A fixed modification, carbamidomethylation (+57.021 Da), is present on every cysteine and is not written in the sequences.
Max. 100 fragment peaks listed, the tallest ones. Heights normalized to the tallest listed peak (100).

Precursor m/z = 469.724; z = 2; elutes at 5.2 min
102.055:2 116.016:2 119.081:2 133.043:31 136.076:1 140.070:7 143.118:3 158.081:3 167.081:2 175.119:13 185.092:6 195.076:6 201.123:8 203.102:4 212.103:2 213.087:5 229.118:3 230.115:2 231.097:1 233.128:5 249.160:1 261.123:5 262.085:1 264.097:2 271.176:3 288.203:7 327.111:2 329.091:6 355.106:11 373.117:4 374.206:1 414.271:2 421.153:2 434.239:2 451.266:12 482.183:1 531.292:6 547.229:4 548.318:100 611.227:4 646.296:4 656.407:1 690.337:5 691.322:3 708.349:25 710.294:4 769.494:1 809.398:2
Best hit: ETCPYIR
Confidence in the match: 0.99
Not ruled out: none close
PTMs: only the fixed ones
Bond coverage: 6 of 6
Neutral mass: 937.433 Da
Order taken from the database: none
Peaks accounted for: 102.06 [a1] | 133.04 [Imm-C(cam)] | 136.08 [Imm-Y] | 175.12 [y1] | 203.10 [a2] | 213.09 [b2-18] | 231.10 [b2] | 233.13 [internal-PY-28] | 261.12 [internal-PY] | 262.09 [internal-TC] | 271.18 [y2-17] | 288.20 [y2] | 373.12 [b3-18] | 374.21 [internal-PYI] | 421.15 [internal-CPY] | 434.24 [y3-17] | 451.27 [y3] | 531.29 [y4-17] | 548.32 [y4] | 691.32 [y5-17] | 708.35 [y5] | 809.40 [y6]

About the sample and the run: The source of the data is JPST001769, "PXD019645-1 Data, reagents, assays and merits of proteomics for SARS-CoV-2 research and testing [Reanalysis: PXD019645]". For digestion, trypsin was used. The measurements were made on Orbitrap Fusion Lumos.